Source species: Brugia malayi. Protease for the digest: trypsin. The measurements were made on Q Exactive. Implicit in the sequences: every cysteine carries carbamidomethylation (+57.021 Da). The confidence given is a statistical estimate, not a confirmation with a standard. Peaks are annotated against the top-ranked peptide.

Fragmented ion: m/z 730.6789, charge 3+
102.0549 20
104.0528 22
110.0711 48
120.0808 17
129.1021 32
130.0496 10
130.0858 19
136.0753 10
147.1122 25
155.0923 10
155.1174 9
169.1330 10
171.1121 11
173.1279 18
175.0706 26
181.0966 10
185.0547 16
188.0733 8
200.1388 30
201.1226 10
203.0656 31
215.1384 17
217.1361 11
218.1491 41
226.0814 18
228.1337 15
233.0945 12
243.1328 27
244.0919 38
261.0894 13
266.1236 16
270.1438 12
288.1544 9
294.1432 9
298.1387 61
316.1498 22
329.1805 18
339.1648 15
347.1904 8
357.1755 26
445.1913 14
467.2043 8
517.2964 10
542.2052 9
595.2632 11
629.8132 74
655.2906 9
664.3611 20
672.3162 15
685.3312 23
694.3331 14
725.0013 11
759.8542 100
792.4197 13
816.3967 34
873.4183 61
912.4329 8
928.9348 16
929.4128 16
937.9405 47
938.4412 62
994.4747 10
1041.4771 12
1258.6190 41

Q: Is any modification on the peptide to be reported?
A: Nope.

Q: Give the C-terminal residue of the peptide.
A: That is lysine (K).

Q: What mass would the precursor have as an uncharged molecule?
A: 2189.015 Da, obtained as 3 × (m/z − 1.00728).

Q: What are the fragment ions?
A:
759.8542  y13^2
629.8132  y11^2
938.4412  y16^2 13C
298.1387  b3-H2O
873.4183  y15^2
110.0711  imm. H
937.9405  y16^2
1258.6190  y11
218.1491  y2
244.0919  internal EN
816.3967  y14^2
129.1021  y1-H2O
203.0656  b2
200.1388  y2-H2O
243.1328  internal IE
357.1755  internal IEN
175.0706  a2
147.1122  y1
685.3312  y12-H2O^2
316.1498  b3
104.0528  imm. M
102.0549  imm. E
664.3611  y6
130.0858  y1-NH3
226.0814  internal EN-H2O
329.1805  y3-H2O
120.0808  imm. F
215.1384  internal IE-CO
185.0547  b2-H2O
928.9348  y16-H2O^2
266.1236  internal HQ
228.1337  internal NL
339.1648  internal IEN-H2O
672.3162  b6
694.3331  y12^2
445.1913  b4
261.0894  internal ME
792.4197  y7
233.0945  internal TM
171.1121  internal GL
595.2632  internal PTMHQ
725.0013  p-NH3^3
201.1226  y2-NH3
994.4747  y17^2
517.2964  y5
655.2906  b6-NH3
542.2052  b5-NH3
288.1544  a3
467.2043  internal PTMH
347.1904  y3

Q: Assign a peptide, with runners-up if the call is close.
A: DSIENLMEPTMHQFGLEAK
Est. probability: 0.99
Competing matches: n/a

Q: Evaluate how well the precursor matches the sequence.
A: The theoretical value, m/z 730.6784, yields a relative error of +0.7 ppm.

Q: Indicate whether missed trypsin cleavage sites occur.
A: Missed cleavages: none.